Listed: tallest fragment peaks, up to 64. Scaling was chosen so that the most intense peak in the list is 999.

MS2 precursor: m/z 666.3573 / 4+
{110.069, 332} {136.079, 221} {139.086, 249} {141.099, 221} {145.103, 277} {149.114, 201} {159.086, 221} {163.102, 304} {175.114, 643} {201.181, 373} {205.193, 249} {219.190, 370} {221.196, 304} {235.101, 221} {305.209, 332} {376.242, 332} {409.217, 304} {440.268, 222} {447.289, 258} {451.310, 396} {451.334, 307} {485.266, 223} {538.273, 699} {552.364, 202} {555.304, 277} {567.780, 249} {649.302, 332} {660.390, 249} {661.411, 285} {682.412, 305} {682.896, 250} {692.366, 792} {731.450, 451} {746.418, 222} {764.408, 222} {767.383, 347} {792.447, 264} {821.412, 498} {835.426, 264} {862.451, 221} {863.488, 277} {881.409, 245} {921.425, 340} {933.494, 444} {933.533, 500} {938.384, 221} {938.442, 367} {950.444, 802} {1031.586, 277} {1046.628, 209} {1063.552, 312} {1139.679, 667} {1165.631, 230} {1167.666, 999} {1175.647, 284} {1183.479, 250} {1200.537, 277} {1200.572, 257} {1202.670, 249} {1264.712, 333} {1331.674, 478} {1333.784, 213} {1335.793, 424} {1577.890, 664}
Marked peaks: 409.217 -> y3 +AYR; 767.383 -> y6 +TQE; 881.409 -> y7 +N; 938.442 -> y8 +G; 1200.537 -> y10 +DF; 376.242 -> b1 +(+304.21)-A; 447.289 -> b2 +A; 1167.666 -> b9; 1264.712 -> b10 +P; 682.412 -> b11 2+ +V; 1577.890 -> b13 +VD; 649.302 -> y5-NH3; 1183.479 -> y10-NH3; 1139.679 -> a9; 305.209 -> cleaved tag
ID: (+304.21)-AAEGARPPLPVVDFGNTQEAYR - good, 90%
Elemental formula: C111[13C]7H184N33[15N]O36
Share of listed intensity explained: 27%
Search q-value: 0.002
From protein: Proline dehydrogenase (LOC101100421, A0ABI8AJQ0)
Organism: Felis catus
Neutral mass: 2661.400 Da
Stretches of unproven order: E3-L9, T17-E19, A20-R22

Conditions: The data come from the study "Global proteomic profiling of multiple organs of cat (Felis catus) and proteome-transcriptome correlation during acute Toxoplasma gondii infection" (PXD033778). The sample was taken from Felis catus. Experimental condition: time: 7 days post-infection. The peptides come from proteins digested with trypsin. The instrument in this experiment was TripleTOF 5600.